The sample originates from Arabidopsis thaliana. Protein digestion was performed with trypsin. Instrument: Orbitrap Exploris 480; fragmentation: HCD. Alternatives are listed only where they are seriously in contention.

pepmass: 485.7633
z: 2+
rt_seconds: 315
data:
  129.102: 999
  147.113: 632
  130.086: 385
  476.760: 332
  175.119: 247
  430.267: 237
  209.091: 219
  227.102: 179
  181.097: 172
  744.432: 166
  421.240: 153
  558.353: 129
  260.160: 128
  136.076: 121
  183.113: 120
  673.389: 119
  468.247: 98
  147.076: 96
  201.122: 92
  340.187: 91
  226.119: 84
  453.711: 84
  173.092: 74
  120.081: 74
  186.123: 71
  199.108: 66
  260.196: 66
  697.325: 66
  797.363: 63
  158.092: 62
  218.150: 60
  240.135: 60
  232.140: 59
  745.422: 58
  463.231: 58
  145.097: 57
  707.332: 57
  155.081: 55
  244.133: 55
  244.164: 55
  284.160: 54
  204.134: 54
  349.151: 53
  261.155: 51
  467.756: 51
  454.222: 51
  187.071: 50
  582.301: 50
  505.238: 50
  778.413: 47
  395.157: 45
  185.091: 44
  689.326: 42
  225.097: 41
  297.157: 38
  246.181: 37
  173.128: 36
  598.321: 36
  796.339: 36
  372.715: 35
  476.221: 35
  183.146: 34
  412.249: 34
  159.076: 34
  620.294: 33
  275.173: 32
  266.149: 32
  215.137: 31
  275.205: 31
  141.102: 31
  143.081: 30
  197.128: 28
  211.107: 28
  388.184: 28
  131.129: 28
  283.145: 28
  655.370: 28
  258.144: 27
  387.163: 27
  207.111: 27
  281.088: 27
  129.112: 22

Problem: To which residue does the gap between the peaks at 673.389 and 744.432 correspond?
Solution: A difference of 71.043 is observed; it matches alanine (A), residue mass 71.037.

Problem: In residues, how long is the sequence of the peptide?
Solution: Length: 9 residues.

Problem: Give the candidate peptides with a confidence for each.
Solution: EPADKPSVK, 99%

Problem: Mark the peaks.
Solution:
m/z 129.102: y1-H2O
m/z 130.086: y1-NH3
m/z 147.113: y1
m/z 199.108: a2
m/z 209.091: b2-H2O
m/z 227.102: b2
m/z 246.181: y2
m/z 266.149: internal PSV-H2O
m/z 284.160: internal PSV
m/z 372.715: y7²⁺
m/z 395.157: b4-H2O
m/z 412.249: y4-H2O
m/z 421.240: y8²⁺
m/z 430.267: y4
m/z 476.760: parent-H2O²⁺
m/z 558.353: y5
m/z 620.294: b6-H2O
m/z 655.370: y6-H2O
m/z 673.389: y6
m/z 707.332: b7-H2O
m/z 744.432: y7

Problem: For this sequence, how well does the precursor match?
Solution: The calculated m/z comes out at 485.7638, for an error of -1.1 ppm.

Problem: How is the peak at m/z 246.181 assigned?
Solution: m/z 246.181 is labelled y2, which refers to the last 2 residues (VK), charge 1+.

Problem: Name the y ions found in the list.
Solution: y1, y2, y4, y5, y6, y7 and y8.

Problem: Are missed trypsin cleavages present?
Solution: None.